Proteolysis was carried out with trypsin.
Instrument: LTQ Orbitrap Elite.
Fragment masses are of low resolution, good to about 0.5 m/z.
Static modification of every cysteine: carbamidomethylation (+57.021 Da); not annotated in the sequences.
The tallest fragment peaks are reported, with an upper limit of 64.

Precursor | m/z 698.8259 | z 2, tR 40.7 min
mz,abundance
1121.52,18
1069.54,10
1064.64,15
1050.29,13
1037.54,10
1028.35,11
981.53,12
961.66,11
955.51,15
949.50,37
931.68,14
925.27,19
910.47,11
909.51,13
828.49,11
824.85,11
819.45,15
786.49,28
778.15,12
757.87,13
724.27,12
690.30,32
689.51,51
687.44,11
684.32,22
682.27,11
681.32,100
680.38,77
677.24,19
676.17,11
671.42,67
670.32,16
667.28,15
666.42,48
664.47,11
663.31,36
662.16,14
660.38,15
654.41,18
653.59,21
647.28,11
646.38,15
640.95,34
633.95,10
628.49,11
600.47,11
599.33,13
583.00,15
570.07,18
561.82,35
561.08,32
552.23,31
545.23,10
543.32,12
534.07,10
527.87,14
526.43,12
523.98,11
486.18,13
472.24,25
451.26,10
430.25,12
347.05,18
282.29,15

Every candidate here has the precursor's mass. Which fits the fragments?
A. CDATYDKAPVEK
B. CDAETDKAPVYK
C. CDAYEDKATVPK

Pick A, CDATYDKAPVEK.

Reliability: 0.99
Ion assignments: b3+ (347.05); y4+ (472.24); y5+ (543.32); y6+ (671.42); p-H2O++ (689.51); y7+ (786.49); b8+ (925.27); y8+ (949.50); b10+ or y10+ (1121.52)